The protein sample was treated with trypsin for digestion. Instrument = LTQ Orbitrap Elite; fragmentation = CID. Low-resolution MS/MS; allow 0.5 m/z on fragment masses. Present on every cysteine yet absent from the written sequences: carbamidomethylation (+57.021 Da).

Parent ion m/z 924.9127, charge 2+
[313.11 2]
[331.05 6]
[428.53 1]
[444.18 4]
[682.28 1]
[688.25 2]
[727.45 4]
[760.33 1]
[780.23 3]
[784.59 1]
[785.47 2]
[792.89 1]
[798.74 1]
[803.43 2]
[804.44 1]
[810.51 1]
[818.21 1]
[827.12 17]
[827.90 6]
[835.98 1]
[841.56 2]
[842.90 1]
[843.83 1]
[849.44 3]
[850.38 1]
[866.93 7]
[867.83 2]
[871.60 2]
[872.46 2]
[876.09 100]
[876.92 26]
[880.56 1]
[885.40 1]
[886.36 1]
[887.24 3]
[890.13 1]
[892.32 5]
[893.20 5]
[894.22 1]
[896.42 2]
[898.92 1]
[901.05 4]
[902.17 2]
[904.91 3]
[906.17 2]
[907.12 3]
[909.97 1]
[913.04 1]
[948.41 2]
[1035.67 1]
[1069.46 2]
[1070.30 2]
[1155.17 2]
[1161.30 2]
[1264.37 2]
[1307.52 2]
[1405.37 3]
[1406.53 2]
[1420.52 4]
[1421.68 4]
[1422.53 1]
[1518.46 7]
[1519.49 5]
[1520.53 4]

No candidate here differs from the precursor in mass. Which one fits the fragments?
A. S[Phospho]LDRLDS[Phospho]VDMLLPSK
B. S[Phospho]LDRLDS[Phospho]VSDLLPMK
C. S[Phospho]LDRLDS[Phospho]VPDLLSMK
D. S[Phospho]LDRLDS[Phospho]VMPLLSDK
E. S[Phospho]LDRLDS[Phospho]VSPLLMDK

S[Phospho]LDRLDS[Phospho]VDMLLPSK, labeled A. Ion matches (b and y): 13 for A, 7 for B, 7 for C, 7 for D and 7 for E.

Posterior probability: 99%
Fragment ions: 331.05: y3 | 444.18: y4 | 682.28: b6-H3PO4 | 688.25: y6 | 727.45: y12^2+ | 780.23: b6 | 803.43: y7 | 804.44: y7 iso1 | 849.44: b7-H3PO4 | 850.38: b7-H3PO4 iso1 | 876.09: prec-H3PO4^2+ | 948.41: b8-H3PO4 | 1069.46: y9 | 1070.30: y9 iso1 | 1161.30: b9 | 1264.37: a10 | 1307.52: b11-H3PO4 | 1405.37: b11 | 1406.53: b11 iso1 | 1420.52: b12-H3PO4 | 1421.68: b12-H3PO4 iso1 | 1518.46: b12 | 1519.49: b12 iso1